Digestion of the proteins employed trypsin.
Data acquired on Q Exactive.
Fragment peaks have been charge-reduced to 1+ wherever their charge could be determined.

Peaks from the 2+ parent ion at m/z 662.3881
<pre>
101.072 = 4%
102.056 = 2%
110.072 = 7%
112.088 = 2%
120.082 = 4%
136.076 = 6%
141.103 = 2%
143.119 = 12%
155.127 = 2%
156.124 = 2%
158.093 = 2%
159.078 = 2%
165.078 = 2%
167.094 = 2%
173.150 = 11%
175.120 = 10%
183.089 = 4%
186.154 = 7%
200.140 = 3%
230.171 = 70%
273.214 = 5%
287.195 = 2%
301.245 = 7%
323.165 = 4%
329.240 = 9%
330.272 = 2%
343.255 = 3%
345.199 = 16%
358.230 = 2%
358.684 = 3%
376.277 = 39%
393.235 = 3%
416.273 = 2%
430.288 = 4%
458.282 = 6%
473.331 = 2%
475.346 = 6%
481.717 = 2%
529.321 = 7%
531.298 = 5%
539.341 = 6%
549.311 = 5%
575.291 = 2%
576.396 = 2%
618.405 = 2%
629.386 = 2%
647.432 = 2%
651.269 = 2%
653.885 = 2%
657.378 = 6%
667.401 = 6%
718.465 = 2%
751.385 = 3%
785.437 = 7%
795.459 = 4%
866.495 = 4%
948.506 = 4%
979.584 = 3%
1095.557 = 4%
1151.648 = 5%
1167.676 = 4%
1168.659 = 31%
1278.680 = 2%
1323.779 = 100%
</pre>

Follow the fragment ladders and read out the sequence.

In neutral form, the 2+ precursor at m/z 662.3881 has a mass of 1322.762 Da.

y ions, from the C-terminus, starting at water plus a proton (19.018):
y1 376.277: +357.259 = K(+229.16)
y2 539.341: +163.064 = Y
y3 667.401: +128.060 = Q
y4 795.459: +128.058 = Q
y5 866.495: +71.036 = A
y6 979.584: +113.089 = L/I
MH+ - last y ion: 344.18 = D with the terminal +229.16

b series, reading in from the N-terminus, initial value a proton (1.007):
b1 345.199: +344.192 = D with the terminal +229.16
b2 458.282: +113.083 = L/I
b3 529.321: +71.039 = A
b4 657.378: +128.057 = Q
b5 785.437: +128.059 = Q
b6 948.506: +163.069 = Y
End of the b ladder to MH+ - H2O: 357.25 = K(+229.16)

It matches (tmt)-DIAQQYK(tmt), which is 1322.760 Da by calculation. Note that the steps do not separate L from I.

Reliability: 99%
Fragment annotation: 1323.78 parent, 230.17 cleaved tag, 376.28 y1, 345.20 b1, 529.32 b3, 785.44 b5, 667.40 y3, 136.08 immonium Y, 458.28 b2, 657.38 b4, 539.34 y2, 866.50 y5, 948.51 b6, 101.07 immonium Q, 430.29 a2, 795.46 y4, 979.58 y6, 629.39 a4